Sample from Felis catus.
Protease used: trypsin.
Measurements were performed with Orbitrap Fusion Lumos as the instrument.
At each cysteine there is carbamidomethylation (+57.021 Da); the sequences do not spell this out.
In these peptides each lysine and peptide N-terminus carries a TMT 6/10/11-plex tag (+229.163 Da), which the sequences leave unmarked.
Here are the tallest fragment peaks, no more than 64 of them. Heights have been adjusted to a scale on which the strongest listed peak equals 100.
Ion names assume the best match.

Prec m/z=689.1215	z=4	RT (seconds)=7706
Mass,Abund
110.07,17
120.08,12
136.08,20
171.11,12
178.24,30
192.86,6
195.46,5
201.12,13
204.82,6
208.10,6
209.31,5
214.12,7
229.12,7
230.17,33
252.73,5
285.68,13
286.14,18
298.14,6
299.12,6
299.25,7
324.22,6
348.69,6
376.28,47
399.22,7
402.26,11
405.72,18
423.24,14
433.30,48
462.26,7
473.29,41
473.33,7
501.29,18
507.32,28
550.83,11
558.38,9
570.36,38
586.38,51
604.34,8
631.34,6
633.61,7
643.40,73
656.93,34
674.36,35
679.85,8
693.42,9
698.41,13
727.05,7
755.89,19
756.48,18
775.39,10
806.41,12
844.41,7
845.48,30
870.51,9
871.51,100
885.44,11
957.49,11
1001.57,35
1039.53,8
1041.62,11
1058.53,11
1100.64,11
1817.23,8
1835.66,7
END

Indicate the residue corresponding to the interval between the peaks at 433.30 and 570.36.
The residue matching the gap of 137.06 is histidine (H), residue mass 137.06.

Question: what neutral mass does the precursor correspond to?
2752.457 Da; that is (m/z − 1.00728) times 4.

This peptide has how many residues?
It has 22 residues.

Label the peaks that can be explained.
376.28: y1 +K; 433.30: y2 +G; 570.36: y3 +H; 285.68: y3^2; 698.41: y4 +Q; 845.48: y5 +F; 423.24: y5^2; 1001.57: y7 +GV; 501.29: y7^2; 1100.64: y8 +V; 550.83: y8^2; 674.36: y10^2 +SC; 755.89: y11^2 +Y; 806.41: y12^2 +T; 885.44: y14^2 +GT; 402.26: b2 +TA; 473.29: b3 +A; 586.38: b4 +I; 643.40: b5 +G; 756.48: b6 +I; 871.51: b7 +D; 1041.62: b9 +LG; 558.38: a4; 171.11: internal IG; 201.12: internal ID-CO; 229.12: internal ID; 286.14: internal GID; 399.22: internal IGID; 110.07: immonium H; 120.08: immonium F; 136.08: immonium Y; 230.17: whole tag

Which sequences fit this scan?
TAAIGIDLGTTYSCVGVFQHGK - confident

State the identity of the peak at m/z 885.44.
Peak at m/z 885.44, assigned y14^2: the last 14 residues (GTTYSCVGVFQHGK), charge 2+.